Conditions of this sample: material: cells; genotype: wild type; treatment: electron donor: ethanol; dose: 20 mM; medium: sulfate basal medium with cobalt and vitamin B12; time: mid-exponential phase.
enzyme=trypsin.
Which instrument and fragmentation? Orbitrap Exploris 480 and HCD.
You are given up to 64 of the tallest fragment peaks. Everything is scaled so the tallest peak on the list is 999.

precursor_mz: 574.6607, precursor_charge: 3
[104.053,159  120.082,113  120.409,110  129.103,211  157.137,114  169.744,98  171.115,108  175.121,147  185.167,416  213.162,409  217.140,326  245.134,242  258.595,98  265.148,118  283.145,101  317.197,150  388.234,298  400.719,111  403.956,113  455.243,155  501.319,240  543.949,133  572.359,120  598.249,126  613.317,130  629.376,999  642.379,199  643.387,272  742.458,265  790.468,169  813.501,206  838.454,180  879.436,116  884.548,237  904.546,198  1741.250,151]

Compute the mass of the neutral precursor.
It is 1720.960 Da, since (m/z − 1.00728) × 3 gives that value.

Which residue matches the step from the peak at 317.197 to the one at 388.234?
The gap comes to 71.037. The residue that fits is alanine (A), residue mass 71.037.

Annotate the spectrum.
mz,ion
175.121,y1 +R
317.197,y3 +AA
388.234,y4 +A
501.319,y5 +L
572.359,y6 +A
629.376,y7 +G
742.458,y8 +L
813.501,y9 +A
884.548,y10 +A
213.162,b2 +LV
613.317,b6
185.167,a2
171.115,int VA

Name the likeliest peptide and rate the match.
LVAVDDPQAALGALAAAR (secure)